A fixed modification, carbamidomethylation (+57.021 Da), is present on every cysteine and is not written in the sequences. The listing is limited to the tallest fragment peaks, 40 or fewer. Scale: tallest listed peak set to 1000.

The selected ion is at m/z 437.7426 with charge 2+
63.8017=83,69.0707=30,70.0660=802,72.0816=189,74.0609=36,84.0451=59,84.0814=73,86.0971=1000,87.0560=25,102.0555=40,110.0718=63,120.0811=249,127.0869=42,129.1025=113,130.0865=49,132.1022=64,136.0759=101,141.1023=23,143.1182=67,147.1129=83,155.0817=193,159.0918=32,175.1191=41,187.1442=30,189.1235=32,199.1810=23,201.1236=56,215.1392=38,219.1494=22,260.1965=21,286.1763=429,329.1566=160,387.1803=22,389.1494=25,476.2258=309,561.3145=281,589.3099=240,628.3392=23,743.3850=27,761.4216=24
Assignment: RGDFIPGL
How sure: 95%
Mods: none; Intensity explained: 73%; From protein: Pyruvate dehydrogenase E1 component subunit alpha, somatic form, mitochondrial (Pdha1, P35486); Residues: 245-252; Specificity: one end was not made by the enzyme; Order taken from the database: R1-D3
Peak assignments: {"L/I immonium": 86.0971, "P immonium": 70.0660, "y3": 286.1763, "b4": 476.2258, "a5": 561.3145, "F immonium": 120.0811, "b5": 589.3099, "internal PG": 155.0817, "b3": 329.1566, "y1": 132.1022, "internal PG-CO": 127.0869, "y2": 189.1235, "b7": 743.3850}

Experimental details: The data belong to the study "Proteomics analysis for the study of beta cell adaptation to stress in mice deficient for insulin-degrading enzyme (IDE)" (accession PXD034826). The sample originates from Mus musculus. Conditions of this sample: strain: NOD; material: pancreatic islets. Digestion: trypsin. For these measurements the instrument was timsTOF. Peaks come from MaxQuant's processed lists, in which most multiply charged fragments are given as 1+.